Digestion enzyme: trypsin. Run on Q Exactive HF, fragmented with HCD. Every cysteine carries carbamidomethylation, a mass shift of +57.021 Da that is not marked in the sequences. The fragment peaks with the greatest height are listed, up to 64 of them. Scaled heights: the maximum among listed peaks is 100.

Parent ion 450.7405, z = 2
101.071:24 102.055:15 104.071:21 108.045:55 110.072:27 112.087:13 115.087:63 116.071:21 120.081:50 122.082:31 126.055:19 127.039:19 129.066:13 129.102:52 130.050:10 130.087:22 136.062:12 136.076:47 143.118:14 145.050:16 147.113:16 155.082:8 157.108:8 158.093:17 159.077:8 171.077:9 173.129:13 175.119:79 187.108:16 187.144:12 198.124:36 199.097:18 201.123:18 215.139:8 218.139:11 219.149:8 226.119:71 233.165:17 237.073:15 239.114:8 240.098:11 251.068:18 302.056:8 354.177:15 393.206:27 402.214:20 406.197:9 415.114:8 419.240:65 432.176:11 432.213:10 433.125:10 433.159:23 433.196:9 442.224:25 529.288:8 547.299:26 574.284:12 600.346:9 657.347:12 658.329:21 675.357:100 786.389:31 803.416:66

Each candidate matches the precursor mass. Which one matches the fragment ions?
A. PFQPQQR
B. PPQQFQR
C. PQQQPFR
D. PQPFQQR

C, sequence PQQQPFR. How many b and y ions match? 3 for A, 3 for B, 8 for C and 5 for D.

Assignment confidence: 99%
Fragment assignments: 175.119 y1, 419.240 y3, 547.299 y4, 675.357 y5, 803.416 y6, 402.214 y6++, 226.119 b2, 354.177 b3, 157.108 y1-H2O, 158.093 y1-NH3, 529.288 y4-H2O, 658.329 y5-NH3, 786.389 y6-NH3, 198.124 a2, 442.224 precursor-NH3++, 101.071 Q immonium, 112.087 R-NH3 immonium, 120.081 F immonium